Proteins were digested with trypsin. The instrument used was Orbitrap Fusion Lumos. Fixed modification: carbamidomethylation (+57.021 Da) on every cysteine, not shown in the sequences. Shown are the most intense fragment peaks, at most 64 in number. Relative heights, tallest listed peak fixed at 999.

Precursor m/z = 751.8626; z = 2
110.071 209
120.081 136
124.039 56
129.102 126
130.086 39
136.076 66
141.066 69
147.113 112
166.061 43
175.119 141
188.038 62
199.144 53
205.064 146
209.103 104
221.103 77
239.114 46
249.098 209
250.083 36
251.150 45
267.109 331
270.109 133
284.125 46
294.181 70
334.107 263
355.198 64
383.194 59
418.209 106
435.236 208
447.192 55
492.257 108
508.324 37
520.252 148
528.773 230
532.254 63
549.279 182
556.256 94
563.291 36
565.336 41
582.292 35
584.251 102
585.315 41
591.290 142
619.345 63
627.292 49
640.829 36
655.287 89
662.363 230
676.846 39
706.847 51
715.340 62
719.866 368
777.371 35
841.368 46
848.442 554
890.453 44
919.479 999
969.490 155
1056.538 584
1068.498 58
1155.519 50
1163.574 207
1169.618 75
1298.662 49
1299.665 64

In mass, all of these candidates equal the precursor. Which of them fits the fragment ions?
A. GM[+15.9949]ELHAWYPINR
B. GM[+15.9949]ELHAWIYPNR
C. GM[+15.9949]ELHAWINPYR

C
Matches (b and y ions) = 15 for A, 16 for B and 18 for C.

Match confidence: 99%
Fragment matches:
y7: 919.479
y8: 1056.538
y6: 848.442
parent-CH4SO++: 719.866
b3: 334.107
y8++: 528.773
y5: 662.363
imm. H: 110.071
y3: 435.236
y4: 549.279
b5-CH4SO: 520.252
b2: 205.064
b6-CH4SO: 591.290
y1: 175.119
b3-CH4SO: 270.109
y3-NH3: 418.209
internal HA: 209.103
b5: 584.251
a5: 556.256
b6: 655.287
y9: 1169.618
b2-CH4SO: 141.066
imm. Y: 136.076
y10 iso1: 1299.665
y4-NH3: 532.254
b4-CH4SO: 383.194
b9: 1068.498
b4: 447.192
y10: 1298.662
a6: 627.292
b7: 841.368
internal LH: 251.150
b8-CH4SO: 890.453
y9++: 585.315
y10-H2O++: 640.829
b7-CH4SO: 777.371